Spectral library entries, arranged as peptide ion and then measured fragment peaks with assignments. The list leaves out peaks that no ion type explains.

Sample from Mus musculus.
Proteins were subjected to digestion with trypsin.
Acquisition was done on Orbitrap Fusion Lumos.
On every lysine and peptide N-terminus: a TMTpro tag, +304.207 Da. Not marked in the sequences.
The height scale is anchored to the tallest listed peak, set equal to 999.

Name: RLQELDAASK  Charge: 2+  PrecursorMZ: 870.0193
305.215(172) "whole tag" / 451.320(106) "y1" / 461.315(84) "b1" /
530.310(36) "b6 2+" / 538.353(88) "y2" / 574.403(34) "b2" /
609.389(56) "y3" / 680.427(245) "y4" / 795.448(37) "y5" /
803.509(80) "a4" / 831.502(120) "b4" / 861.011(54) "p-H2O 2+" /
908.532(43) "y6" / 927.561(47) "b5-NH3" / 944.587(61) "b5" /
1042.587(131) "b6-NH3" / 1059.612(999) "b6" / 1113.624(46) "b7-NH3" /
1130.648(45) "b7" / 1173.693(47) "a8" / 1201.681(39) "b8" /
1271.696(33) "b9-NH3" / 1278.725(35) "y9" / 1288.723(67) "b9"
Estimated confidence: 99%

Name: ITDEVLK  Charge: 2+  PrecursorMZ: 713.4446
305.214(488) "whole tag" / 346.124(55) "internal TDE" / 390.304(275) "a1" /
418.298(514) "b1" / 451.320(999) "y1" / 519.347(95) "b2" /
564.404(421) "y2" / 616.364(114) "b3-H2O" / 634.373(433) "b3" /
663.474(149) "y3" / 735.423(86) "a4" / 763.416(504) "b4" /
774.506(54) "y4-H2O" / 792.514(233) "y4" / 834.489(101) "a5" /
862.484(512) "b5" / 907.542(103) "y5" / 975.568(515) "b6" /
1008.589(377) "y6"
Estimated confidence: 98%